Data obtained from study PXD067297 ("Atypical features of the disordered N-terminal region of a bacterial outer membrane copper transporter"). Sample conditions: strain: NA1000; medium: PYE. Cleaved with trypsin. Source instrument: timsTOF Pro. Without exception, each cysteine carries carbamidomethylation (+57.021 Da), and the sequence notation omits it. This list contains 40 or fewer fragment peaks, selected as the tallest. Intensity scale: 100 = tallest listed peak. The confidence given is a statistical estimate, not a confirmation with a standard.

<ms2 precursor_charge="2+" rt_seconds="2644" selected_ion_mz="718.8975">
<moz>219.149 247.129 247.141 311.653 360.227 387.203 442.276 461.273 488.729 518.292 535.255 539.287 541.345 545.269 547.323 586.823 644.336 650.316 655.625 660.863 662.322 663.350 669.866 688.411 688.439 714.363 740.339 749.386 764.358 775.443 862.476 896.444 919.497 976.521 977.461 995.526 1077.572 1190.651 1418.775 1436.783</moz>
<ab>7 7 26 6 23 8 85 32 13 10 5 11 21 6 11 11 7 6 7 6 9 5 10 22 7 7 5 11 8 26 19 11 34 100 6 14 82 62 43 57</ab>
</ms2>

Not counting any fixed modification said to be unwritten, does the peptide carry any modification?
No, none to report.

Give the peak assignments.
y4 at 442.276, y5 at 541.345, y6 at 688.411, y7 at 775.443, y8 at 862.476, y9 at 919.497, y10 at 976.521, y11 at 1077.572, y11^2+ at 539.287, y12 at 1190.651, b2 at 247.141, b3 at 360.227, b4 at 461.273, b5 at 518.292, b8 at 749.386, b9 at 896.444, b10 at 995.526, y12-H2O^2+ at 586.823, b7-H2O at 644.336, a2 at 219.149, parent at 1436.783

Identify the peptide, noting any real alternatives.
VFLTGGSSFVPAVR (secure, 99%)

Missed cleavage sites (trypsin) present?
No.

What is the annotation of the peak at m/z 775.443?
m/z 775.443 corresponds to y7, i.e. the last 7 residues (SFVPAVR), charge 1+.

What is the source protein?
Chaperone protein dnaK (CCNA_01543, A0A0H3C6X4), residues 391 to 404.

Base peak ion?
The peak at m/z 976.521 belongs to y10, i.e. the last 10 residues (GGSSFVPAVR), charge 1+.